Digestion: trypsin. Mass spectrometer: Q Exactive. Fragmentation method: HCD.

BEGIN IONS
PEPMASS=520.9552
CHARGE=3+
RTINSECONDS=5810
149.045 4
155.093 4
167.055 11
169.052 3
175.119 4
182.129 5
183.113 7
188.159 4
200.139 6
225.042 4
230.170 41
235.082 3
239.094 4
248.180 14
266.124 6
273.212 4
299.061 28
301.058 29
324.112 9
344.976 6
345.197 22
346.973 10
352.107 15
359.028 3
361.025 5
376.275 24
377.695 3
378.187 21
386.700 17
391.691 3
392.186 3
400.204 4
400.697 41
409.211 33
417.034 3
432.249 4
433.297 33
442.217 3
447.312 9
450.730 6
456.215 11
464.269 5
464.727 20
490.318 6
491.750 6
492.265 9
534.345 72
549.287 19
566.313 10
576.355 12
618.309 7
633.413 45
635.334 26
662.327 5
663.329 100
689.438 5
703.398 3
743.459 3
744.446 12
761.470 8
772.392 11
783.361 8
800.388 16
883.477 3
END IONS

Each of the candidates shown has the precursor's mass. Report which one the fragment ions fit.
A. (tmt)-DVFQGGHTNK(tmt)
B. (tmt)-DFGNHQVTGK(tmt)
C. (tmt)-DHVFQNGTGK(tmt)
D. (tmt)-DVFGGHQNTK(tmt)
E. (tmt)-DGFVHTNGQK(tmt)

B, namely (tmt)-DFGNHQVTGK(tmt). Matching the b and y ions to the spectrum gives 3 for A, 12 for B, 4 for C, 2 for D and 3 for E.

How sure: very high
Peaks accounted for: 663.33 [b4], 534.35 [y3], 633.41 [y4], 230.17 [intact tag], 400.70 [b5^2+], 433.30 [y2], 635.33 [a4], 376.28 [y1], 345.20 [b1], 464.73 [b6^2+], 549.29 [b3], 800.39 [b5], 744.45 [y5-17], 772.39 [a5], 456.22 [b6-17^2+], 492.27 [b2], 761.47 [y5], 783.36 [b5-17], 266.12 [int HQ], 464.27 [a2], 391.69 [b5-18^2+], 392.19 [b5-17^2+], 743.46 [y5-18]